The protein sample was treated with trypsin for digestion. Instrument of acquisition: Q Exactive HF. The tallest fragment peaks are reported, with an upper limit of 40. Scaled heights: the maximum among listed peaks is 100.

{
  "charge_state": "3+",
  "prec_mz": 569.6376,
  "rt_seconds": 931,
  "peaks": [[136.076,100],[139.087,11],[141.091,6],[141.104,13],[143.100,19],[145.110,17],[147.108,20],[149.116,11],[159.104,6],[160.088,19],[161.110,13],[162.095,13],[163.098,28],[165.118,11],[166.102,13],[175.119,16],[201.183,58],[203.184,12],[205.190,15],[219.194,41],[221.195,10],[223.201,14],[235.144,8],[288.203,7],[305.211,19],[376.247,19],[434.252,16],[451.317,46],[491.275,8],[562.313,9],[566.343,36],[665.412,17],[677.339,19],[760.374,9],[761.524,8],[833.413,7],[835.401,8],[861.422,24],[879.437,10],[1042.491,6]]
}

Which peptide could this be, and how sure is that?
[+304.2054]-EGADTTYVDK[+304.2054]
ID confidence: 0.99

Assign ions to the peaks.
immonium Y = 136.076, y1 = 451.317, y2 = 566.343, b6-H2O = 861.422, b4 = 677.339, whole tag = 305.211, y3 = 665.412, b1 = 434.252, b6 = 879.437, b3 = 562.313, b5-H2O = 760.374, b2 = 491.275, b7 = 1042.491

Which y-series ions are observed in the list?
y1, y2 and y3.

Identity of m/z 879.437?
The peak at m/z 879.437 belongs to b6, i.e. the first 6 residues (EGADTT), charge 1+.